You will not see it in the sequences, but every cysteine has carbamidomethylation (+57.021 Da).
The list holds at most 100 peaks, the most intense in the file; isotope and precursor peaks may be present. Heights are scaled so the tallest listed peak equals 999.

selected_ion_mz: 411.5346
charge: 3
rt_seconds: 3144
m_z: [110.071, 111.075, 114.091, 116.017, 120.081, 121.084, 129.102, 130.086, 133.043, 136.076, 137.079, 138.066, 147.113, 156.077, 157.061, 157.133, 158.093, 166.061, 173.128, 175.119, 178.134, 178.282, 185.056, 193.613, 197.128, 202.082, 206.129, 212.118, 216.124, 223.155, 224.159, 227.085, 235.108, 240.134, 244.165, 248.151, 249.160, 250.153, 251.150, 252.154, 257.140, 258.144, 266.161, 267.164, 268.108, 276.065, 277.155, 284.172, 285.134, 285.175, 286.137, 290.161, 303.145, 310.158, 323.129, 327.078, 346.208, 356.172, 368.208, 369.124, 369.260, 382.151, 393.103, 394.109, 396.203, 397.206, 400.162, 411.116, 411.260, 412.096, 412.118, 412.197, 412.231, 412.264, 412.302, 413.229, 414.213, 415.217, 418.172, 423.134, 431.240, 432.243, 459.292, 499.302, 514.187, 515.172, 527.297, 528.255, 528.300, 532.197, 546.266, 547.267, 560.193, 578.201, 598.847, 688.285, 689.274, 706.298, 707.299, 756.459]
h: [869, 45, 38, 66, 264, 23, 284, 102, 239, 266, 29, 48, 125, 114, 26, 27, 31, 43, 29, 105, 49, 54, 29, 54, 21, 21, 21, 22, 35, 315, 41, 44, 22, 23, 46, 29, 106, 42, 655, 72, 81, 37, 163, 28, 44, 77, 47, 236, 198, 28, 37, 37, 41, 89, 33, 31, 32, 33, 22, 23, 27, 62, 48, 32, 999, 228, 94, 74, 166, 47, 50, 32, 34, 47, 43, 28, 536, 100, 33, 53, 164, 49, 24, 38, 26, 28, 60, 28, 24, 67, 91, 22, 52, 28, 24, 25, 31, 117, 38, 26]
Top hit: HLYICDFHK
Confidence: confident
Elemental formula: C57H81N15O14S
Precursor mass error: +0.9 ppm
Explained intensity: 75%
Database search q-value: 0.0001
Source protein: Histone deacetylase complex subunit SAP30L (Sap30l, Q5SQF8)
Position in protein: 69-77
Precursor neutral mass: 1231.582 Da
Order not shown by the fragments: H1-L2
Annotation:
y1: 147.113
y2: 284.172
y3: 431.240
y3++: 216.124
y4: 546.266
y5: 706.298
b2: 251.150
b3: 414.213
b4: 527.297
y1-H2O: 129.102
y1-NH3: 130.086
y2-H2O: 266.161
y3-H2O: 413.229
y4-H2O: 528.255
y5-H2O: 688.285
y5-NH3: 689.274
b3-H2O: 396.203
a2: 223.155
a4: 499.302
int. LY-CO: 249.160
int. FH-CO: 257.140
int. CD: 276.065
int. LY: 277.155
int. FH: 285.134
int. DFH: 400.162
int. CDF: 423.134
int. CDFH: 560.193
imm. H: 110.071
imm. F: 120.081
imm. C(cam): 133.043
imm. Y: 136.076
imm. H isotope: 111.075
imm. F isotope: 121.084
imm. Y isotope: 137.079
a2 isotope: 224.159
b2 isotope: 252.154
y2-H2O isotope: 267.164
y2 isotope: 285.175
int. FH isotope: 286.137
b3-H2O isotope: 397.206
b3 isotope: 415.217
y3 isotope: 432.243
b4 isotope: 528.300
y4 isotope: 547.267
y5 isotope: 707.299

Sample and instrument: Source organism: Mus musculus. Proximity labelling (BioID with BioSITe peptide enrichment) in mouse fibroblasts maps proteins at the nuclear lamina and lamin-associated domains (LADs). Cells expressing BirA-m6A-tracer with DD-Dam-LMNB1 were grown with or without shield-1 ligand, and compared with LAP2β-BioID and BirA-m6A-tracer-only controls. Nuclei isolated, lysed in urea, trypsin digested, biotinylated peptides enriched with anti-biotin antibody (BioSITe), C18 desalted; nanoLC-MS/MS on Orbitrap Fusion Lumos, 95 min gradient, HCD. The peptides come from proteins digested with trypsin. Fragmentation used: HCD.